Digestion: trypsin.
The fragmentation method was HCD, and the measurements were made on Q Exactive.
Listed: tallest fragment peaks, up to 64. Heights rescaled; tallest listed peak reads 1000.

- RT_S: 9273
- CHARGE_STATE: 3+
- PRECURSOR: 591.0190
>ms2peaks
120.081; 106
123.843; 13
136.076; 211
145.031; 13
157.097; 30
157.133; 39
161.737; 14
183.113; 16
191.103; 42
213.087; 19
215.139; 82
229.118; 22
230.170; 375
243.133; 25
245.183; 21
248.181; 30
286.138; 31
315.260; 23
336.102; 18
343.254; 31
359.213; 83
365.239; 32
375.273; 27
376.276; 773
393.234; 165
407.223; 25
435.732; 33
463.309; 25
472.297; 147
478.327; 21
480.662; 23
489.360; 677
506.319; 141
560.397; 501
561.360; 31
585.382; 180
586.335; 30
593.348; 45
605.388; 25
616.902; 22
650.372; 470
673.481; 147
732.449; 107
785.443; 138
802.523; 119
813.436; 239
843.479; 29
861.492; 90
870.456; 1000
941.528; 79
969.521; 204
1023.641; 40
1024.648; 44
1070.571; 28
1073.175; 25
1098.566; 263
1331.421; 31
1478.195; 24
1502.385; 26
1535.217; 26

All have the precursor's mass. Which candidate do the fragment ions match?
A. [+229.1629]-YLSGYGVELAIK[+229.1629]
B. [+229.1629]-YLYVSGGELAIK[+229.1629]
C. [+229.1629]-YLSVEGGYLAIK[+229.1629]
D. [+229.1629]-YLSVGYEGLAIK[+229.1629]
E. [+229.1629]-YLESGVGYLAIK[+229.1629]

A. b and y ions matched: 14 for A, 10 for B, 9 for C, 9 for D and 8 for E.

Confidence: 99%
Fragment matches: y1 at 376.276 | y2 at 489.360 | y2++ at 245.183 | y3 at 560.397 | y4 at 673.481 | y5 at 802.523 | b1 at 393.234 | b2 at 506.319 | b3 at 593.348 | b4 at 650.372 | b5 at 813.436 | b6 at 870.456 | b7 at 969.521 | b8 at 1098.566 | a1 at 365.239 | a2 at 478.327 | a5 at 785.443 | a7 at 941.528 | a8 at 1070.571 | GV internal at 157.097 | EL-CO internal at 215.139 | VE internal at 229.118 | EL internal at 243.133 | GVE internal at 286.138 | immonium Y at 136.076 | cleaved tag at 230.170